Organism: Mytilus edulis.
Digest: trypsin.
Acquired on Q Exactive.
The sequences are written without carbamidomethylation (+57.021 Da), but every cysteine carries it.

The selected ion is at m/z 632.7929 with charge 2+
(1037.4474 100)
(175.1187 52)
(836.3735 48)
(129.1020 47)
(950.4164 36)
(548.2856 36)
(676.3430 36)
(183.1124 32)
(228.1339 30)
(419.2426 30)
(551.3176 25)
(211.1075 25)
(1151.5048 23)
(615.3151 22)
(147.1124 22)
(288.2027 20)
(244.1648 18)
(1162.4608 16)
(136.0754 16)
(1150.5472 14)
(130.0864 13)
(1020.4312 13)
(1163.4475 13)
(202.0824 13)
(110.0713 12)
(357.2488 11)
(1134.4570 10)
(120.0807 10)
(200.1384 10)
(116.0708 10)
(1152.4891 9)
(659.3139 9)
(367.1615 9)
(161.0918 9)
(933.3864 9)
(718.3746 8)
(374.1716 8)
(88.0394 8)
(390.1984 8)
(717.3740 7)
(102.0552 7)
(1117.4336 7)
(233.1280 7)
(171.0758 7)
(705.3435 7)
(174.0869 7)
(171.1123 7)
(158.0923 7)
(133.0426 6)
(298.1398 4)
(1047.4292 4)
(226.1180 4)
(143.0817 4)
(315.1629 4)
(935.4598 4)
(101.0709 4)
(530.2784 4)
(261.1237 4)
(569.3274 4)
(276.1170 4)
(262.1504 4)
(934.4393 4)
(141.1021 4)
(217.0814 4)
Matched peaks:
Imm-Q 101.07
Imm-E 102.06
Imm-C(cam) 133.04
y1-17 158.09
internal NS-28 174.09
y1 175.12
a2 200.14
internal NS 202.08
b2-17 211.11
b2 228.13
y2 288.20
b3-17 298.14
b3 315.16
internal EMI 374.17
y3 419.24
y4-18 530.28
y4 548.29
y5-17 659.31
y5 676.34
y6 836.37
y7-17 933.39
y7 950.42
y8-17 1020.43
y8 1037.45
y9-17 1134.46
Possible peptides:
1) LNSNCQEMIR - 0.99
PTMs: only the fixed ones; Monoisotopic mass: 1263.5700 Da; Intensity explained: 54%; Bonds covered: 8 of 9; From protein: Transmembrane protein 214 (MEDL_34575, A0A8S3SJX2); Protein positions: 169-178; Species: Mytilus edulis; Observed mass: 1263.571 Da